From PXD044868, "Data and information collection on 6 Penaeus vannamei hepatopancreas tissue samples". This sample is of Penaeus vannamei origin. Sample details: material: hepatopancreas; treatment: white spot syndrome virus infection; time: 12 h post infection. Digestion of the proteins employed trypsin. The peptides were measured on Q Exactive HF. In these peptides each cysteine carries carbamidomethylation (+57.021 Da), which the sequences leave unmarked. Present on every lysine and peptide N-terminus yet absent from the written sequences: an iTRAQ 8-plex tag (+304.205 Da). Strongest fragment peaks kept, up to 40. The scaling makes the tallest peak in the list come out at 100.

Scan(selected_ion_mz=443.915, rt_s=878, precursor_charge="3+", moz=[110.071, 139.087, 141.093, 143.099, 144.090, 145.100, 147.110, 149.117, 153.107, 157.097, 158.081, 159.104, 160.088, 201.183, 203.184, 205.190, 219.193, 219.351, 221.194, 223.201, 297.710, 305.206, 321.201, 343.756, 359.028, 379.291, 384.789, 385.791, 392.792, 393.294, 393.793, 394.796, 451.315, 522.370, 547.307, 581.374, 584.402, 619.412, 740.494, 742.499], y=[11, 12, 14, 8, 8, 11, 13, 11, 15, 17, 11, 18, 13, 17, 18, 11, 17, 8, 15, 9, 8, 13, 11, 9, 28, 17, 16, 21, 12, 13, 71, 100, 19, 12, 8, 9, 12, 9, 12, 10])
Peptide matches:
#1 GQGACTK	85%
#2 none of these	15%
Molecular formula: C41[13C]14H96N16[15N]2O17S | Calculated mass: 1328.7332 Da | Explained intensity: 4% | Bond coverage: 2 of 6 | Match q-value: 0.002 | Neutral mass: 1328.723 Da | Order not shown by the fragments: G1-G3, A4-T6
Fragment ions: [(451.315, "y1+"), (547.307, "b3+")]